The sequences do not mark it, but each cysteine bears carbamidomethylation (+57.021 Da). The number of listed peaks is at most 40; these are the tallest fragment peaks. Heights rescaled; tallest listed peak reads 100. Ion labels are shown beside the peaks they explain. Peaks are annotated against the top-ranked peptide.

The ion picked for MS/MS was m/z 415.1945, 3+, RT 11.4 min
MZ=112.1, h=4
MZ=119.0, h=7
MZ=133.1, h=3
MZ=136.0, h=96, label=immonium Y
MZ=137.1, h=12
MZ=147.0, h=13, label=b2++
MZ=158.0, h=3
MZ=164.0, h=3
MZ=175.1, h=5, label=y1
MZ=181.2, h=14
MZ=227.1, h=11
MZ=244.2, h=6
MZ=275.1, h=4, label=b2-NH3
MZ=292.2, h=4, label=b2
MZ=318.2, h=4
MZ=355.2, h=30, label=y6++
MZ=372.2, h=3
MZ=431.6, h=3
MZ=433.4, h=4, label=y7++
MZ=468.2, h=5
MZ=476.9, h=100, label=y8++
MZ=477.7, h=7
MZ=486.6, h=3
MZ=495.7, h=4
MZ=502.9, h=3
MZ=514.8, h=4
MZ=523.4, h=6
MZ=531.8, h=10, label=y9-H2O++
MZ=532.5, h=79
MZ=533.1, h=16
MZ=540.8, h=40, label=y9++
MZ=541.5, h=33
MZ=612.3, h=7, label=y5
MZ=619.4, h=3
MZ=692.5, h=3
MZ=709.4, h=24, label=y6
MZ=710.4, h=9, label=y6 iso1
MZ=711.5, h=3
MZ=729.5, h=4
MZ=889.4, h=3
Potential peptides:
- YQSRPGGYCR - 0.99
Mods: only the fixed ones
Elemental formula: C52H78N18O16S
Theoretical neutral mass: 1242.5564 Da
Bond coverage: 6 of 9
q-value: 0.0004
Protein: Large ribosomal subunit protein bL17 (rplQ, A9W4R4)
Position in protein: 87-96
Precursor neutral mass: 1242.562 Da
Order not fixed by the main ion series: G6-C9

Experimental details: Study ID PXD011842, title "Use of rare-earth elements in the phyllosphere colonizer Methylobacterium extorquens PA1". Sample from Methylorubrum extorquens PA1. The study examines how rare-earth elements such as La3+ regulate methanol dehydrogenases and other proteins in the phyllosphere bacterium Methylobacterium extorquens PA1. Proteomes of bacteria recovered from Arabidopsis thaliana leaves (in planta) were compared with those of bacteria grown on plates, and La3+-regulated proteins were identified in defined media. The sample: strain: PA1; material: bacterial cells. Proteolysis: trypsin. The mass spectrometer used was Orbitrap Fusion, with HCD as the fragmentation method. MS2 resolution: low (0.5 m/z tolerance).